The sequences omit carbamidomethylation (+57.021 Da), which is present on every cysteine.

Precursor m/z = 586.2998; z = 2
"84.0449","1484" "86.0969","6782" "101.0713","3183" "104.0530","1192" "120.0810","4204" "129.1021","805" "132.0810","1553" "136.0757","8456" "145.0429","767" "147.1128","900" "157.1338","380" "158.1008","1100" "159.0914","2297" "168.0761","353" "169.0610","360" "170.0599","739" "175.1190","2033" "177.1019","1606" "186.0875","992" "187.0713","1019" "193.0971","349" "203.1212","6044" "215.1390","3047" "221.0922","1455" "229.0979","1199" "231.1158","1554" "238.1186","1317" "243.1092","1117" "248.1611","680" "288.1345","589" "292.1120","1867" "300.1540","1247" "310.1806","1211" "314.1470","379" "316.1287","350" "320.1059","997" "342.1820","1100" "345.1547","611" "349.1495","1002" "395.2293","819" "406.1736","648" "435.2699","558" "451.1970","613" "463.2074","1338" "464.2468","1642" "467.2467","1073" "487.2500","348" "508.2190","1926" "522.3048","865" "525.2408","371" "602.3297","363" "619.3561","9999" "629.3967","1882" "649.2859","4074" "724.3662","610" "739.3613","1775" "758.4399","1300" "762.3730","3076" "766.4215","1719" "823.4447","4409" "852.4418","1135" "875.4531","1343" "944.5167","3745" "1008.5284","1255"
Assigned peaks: 175.1190: y1+ +R, 435.2699: y3+ +FL, 522.3048: y4+ +S, 619.3561: y5+ +P, 310.1806: y5++, 766.4215: y6+ +F, 823.4447: y7+ +G, 1008.5284: y9+ +GQ, 221.0922: b2+ +YG, 349.1495: b3+ +Q, 406.1736: b4+ +G, 602.3297: y5-NH3+, 467.2467: y8-H2O++, 193.0971: a2+, 186.0875: internal GQ, 243.1092: internal GQG, 84.0449: Imm-Q-NH3, 86.0969: Imm-L/I, 101.0713: Imm-Q, 120.0810: Imm-F, 136.0757: Imm-Y
Possible identities:
1) YGQGFPSFLR (confident)
Mods: none | Formula: C56H78N14O14 | Monoisotopic mass: 1170.5822 Da | Precursor error: +2.4 ppm | Intensity explained: 47% | Cleavages seen: 8 of 9

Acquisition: Taxon: Homo sapiens. Recorded for this sample: material: peripheral blood mononuclear cell nuclear extract; treatment: none (nuclear proteome); extract: nuclear extract, FASP digest; method: label-free, SAX fractionation; fraction: SAX pH 11. MS2 fragmentation method: HCD.